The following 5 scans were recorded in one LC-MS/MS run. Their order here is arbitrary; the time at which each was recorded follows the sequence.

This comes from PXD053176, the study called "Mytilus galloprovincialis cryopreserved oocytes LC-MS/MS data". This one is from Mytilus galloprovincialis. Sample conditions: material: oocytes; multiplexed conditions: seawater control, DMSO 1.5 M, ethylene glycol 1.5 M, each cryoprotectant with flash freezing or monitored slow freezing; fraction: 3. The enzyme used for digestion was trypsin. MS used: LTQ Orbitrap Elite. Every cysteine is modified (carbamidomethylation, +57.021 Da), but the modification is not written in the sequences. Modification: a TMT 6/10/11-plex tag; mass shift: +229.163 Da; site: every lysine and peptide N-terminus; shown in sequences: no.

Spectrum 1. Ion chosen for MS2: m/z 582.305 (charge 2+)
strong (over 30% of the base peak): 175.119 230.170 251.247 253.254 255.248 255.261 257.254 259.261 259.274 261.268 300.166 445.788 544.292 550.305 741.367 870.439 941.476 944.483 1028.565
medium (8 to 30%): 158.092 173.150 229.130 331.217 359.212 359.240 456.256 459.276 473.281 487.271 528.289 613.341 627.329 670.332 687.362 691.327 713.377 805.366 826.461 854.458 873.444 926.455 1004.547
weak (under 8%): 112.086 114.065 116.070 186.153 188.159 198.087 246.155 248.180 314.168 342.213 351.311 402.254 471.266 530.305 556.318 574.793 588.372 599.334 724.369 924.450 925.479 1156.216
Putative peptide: EQGM(ox)NLAR (0.99)
Matched peaks: 112.086 immonium R-NH3 | 158.092 y1-NH3 | 175.119 y1 | 229.130 y2-NH3 | 230.170 intact tag | 246.155 y2 | 331.217 a1 | 342.213 y3-NH3 | 359.212 b1 | 359.240 y3 | 456.256 y4-NH3 | 459.276 a2 | 473.281 y4 | 487.271 b2 | 544.292 b3 | 550.305 parent-CH4SO++ | 556.318 y5-CH4SO | 613.341 y6-CH4SO | 627.329 b4-CH4SO | 691.327 b4 | 741.367 b5-CH4SO | 805.366 b5 | 854.458 b6-CH4SO
Eluted at 43.1 min

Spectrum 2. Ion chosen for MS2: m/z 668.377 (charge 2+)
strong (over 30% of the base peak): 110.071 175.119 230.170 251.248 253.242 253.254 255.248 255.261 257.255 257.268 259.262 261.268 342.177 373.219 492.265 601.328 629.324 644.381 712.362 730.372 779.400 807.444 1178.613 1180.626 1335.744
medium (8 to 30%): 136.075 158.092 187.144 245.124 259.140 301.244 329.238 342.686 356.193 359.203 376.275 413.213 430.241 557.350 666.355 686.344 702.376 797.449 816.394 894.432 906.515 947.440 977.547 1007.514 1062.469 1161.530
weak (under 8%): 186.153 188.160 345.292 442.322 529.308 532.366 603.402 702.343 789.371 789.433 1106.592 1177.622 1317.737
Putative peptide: VIDSYVAPSR (0.99)
Matched peaks: 136.075 immonium Y | 158.092 y1-NH3 | 175.119 y1 | 230.170 intact tag | 245.124 y2-NH3 | 301.244 a1 | 329.238 b1 | 342.177 y3-NH3 | 359.203 y3 | 413.213 y4-NH3 | 430.241 y4 | 442.322 b2 | 529.308 y5 | 557.350 b3 | 644.381 b4 | 779.400 y7 | 789.433 b5-H2O | 807.444 b5 | 894.432 y8 | 906.515 b6 | 977.547 b7 | 1007.514 y9 | 1335.744 parent
Likely co-fragmented peptide: FDHTIVDGTATEDPTR (3+), giving 373.219 y3 | 492.265 b2 | 629.324 b3 | 730.372 b4 | 789.371 y7 | 947.440 y9 | 1062.469 y10 | 1161.530 y11
Eluted at 94.8 min

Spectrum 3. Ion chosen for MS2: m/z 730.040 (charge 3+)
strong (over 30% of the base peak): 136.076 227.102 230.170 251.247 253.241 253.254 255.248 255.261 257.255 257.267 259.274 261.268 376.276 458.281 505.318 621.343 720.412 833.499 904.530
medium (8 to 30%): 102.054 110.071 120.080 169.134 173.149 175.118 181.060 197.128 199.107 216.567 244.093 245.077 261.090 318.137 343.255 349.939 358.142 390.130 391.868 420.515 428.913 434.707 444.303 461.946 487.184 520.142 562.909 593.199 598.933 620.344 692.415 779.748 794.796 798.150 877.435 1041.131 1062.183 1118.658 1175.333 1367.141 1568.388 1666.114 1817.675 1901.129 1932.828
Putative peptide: IDYVLAYEDEQDEK (0.99)
Matched peaks: 102.054 immonium E | 136.076 immonium Y | 230.170 intact tag | 343.255 b1 | 376.276 y1 | 458.281 b2 | 505.318 y2 | 620.344 y3 | 621.343 b3 | 692.415 a4 | 720.412 b4 | 833.499 b5 | 877.435 y5 | 904.530 b6
Eluted at 148.8 min

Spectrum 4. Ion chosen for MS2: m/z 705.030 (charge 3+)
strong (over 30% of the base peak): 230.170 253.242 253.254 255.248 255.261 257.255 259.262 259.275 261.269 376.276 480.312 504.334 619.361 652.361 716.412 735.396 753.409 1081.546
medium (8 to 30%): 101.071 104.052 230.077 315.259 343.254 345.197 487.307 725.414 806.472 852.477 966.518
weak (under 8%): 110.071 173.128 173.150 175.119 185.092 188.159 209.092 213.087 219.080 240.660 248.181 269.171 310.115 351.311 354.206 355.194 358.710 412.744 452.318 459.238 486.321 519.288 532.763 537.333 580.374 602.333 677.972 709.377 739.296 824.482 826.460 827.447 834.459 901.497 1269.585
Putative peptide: IHGDTVNDMGQPDQK (0.99)
Matched peaks: 101.071 immonium Q | 104.052 immonium M | 110.071 immonium H | 185.092 PD-CO internal | 213.087 PD internal | 230.077 ND internal | 230.170 intact tag | 240.660 b2++ | 269.171 b3++ | 310.115 HGD internal | 315.259 a1 | 343.254 b1 | 358.710 y4++ | 376.276 y1 | 452.318 a2 | 480.312 b2 | 486.321 y2-H2O | 487.307 y2-NH3 | 504.334 y2 | 532.763 b8-NH3++ | 537.333 b3 | 602.333 y3-NH3 | 619.361 y3 | 652.361 b4 | 716.412 y4 | 725.414 a5 | 735.396 b5-H2O | 753.409 b5 | 824.482 a6 | 826.460 y5-H2O | 827.447 y5-NH3 | 834.459 b6-H2O | 852.477 b6 | 901.497 y6 | 966.518 b7 | 1081.546 b8
Eluted at 76.2 min

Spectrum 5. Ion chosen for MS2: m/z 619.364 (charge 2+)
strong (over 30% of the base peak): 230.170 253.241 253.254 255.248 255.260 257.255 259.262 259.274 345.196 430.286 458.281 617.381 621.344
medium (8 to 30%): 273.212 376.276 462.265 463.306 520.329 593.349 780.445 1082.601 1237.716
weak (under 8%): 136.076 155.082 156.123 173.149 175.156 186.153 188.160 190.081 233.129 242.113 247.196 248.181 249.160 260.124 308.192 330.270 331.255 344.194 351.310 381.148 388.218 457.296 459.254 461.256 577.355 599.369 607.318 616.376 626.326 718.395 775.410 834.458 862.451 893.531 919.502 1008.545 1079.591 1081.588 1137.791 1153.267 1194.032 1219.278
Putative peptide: DLYPGSK (0.99)
Matched peaks: 136.076 immonium Y | 230.170 intact tag | 242.113 PGS internal | 345.196 b1 | 376.276 y1 | 430.286 a2 | 458.281 b2 | 463.306 y2 | 520.329 y3 | 593.349 a3 | 599.369 y4-H2O | 617.381 y4 | 621.344 b3 | 718.395 b4 | 780.445 y5 | 834.458 a6 | 862.451 b6 | 893.531 y6 | 1237.716 parent
Eluted at 86.7 min